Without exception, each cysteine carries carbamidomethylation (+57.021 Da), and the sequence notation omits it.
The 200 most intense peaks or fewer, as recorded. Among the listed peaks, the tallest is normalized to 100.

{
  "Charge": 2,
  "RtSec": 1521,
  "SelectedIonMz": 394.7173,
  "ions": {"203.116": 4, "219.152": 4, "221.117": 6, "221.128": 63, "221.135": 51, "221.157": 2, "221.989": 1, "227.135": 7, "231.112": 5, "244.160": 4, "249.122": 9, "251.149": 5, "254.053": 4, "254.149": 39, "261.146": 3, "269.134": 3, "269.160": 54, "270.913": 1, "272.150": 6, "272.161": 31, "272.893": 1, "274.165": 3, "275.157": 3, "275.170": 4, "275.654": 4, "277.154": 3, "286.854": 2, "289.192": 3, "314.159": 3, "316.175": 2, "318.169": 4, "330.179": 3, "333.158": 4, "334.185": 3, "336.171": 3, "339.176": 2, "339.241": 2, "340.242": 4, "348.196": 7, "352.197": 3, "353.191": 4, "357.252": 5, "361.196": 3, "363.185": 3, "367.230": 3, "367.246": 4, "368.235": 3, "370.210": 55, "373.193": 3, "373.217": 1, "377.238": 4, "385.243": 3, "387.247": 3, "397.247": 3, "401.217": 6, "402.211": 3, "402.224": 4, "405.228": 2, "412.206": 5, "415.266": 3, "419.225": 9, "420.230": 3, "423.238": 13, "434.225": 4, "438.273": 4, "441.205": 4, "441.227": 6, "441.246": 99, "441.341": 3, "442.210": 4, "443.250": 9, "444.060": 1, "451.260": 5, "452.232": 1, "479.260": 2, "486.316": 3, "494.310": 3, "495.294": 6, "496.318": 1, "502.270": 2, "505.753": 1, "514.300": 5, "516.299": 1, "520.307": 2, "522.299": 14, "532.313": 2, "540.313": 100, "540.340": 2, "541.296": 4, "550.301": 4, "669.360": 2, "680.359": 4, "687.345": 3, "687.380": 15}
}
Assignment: TFVATIH (0.98)
Elemental formula: C37H57N9O10; Theoretical neutral mass: 787.4228 Da; Precursor error: -3.5 ppm; Intensity explained: 66%; Backbone bonds with an ion: 5 of 6; From protein: TonB-dependent receptor (CCNA_00210, A0A0H3C4Q2); Protein positions: 794-800; Protein's organism: Caulobacter vibrioides; Precursor neutral mass: 787.420 Da; Order not fixed by the main ion series: I6-H7
Ions assigned:
269.16  y2
370.21  y3
441.25  y4
221.13  y4 2+
540.31  y5
687.38  y6
249.12  b2
348.20  b3
419.23  b4
251.15  y2-H2O
352.20  y3-H2O
423.24  y4-H2O
522.30  y5-H2O
669.36  y6-H2O
231.11  b2-H2O
330.18  b3-H2O
401.22  b4-H2O
502.27  b5-H2O
254.15  int. VAT-H2O
272.16  int. VAT
385.24  int. VATI
402.22  b4-H2O isotope
420.23  b4 isotope

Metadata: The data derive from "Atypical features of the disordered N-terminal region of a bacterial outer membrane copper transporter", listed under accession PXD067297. The sample under study is from Caulobacter vibrioides NA1000. Sample details: strain: NA1000; medium: PYE. Proteolysis was carried out with trypsin. Mass spectrometer: timsTOF Pro.